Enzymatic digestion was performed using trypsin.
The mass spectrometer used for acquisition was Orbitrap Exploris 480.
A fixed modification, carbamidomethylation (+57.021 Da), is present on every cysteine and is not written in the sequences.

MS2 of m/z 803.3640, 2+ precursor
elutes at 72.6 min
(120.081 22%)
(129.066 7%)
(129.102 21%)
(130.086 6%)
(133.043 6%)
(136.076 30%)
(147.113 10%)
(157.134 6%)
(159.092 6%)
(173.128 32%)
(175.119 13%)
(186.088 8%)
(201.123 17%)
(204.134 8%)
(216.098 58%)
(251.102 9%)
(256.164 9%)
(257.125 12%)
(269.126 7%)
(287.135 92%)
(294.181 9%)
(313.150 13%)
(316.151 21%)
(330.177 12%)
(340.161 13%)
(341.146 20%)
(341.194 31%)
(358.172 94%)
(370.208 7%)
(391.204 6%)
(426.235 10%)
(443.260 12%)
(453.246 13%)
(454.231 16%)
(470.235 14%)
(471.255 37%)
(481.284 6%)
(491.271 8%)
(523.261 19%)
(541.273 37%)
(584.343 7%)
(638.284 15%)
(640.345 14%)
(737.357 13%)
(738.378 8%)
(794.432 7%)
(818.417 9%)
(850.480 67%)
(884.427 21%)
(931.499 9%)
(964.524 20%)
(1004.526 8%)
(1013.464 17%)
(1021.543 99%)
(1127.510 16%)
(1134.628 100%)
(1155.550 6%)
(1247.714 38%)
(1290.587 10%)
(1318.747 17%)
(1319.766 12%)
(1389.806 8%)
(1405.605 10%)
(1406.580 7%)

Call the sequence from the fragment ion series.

A precursor at m/z 803.3640 with charge 2+ means a neutral mass of 1604.713 Da.

The y-ion series, read from the C-terminus, with a start of 19.018 (water plus a proton):
y1 175.119: +156.101 = R
y? 523.261: +348.142 = an open gap
y? 638.284: +115.023 = D
y? 737.357: +99.073 = V
y? 884.427: +147.070 = F
y? 1013.464: +129.037 = E
y? 1127.510: +114.046 = N
y? 1405.605: +278.095 = maybe D + Y, or F + M, or M + M(+15.99); order not shown
From the final y ion to the whole peptide (MH+): 200.12 = maybe L/I + S, or T + V; order not shown

Reading the b ions from the N-terminus, with a proton (1.007) as the start:
b2 201.123: +200.116 = maybe L/I + S, or T + V; order not shown
b3 316.151: +115.028 = D

Given the precursor mass, the b ion at 316.151 and the y ion at 1127.510 break bonds that are 163.07 apart: Y

That gives (200.116 Da)DYNEFVD(348.142 Da)R; these steps do not settle the rest.

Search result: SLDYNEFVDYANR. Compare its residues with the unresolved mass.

Gap 200.116 -> SL (200.116)
Gap 348.142 -> YAN (348.143)
Total: 1604.711 Da calculated, 1604.713 Da from the precursor.

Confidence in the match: high
Labelled peaks:
- 175.12: y1
- 523.26: y4
- 638.28: y5
- 737.36: y6
- 884.43: y7
- 1013.46: y8
- 1127.51: y9
- 1405.61: y11
- 201.12: b2
- 316.15: b3
- 173.13: a2
- 120.08: imm F
- 136.08: imm Y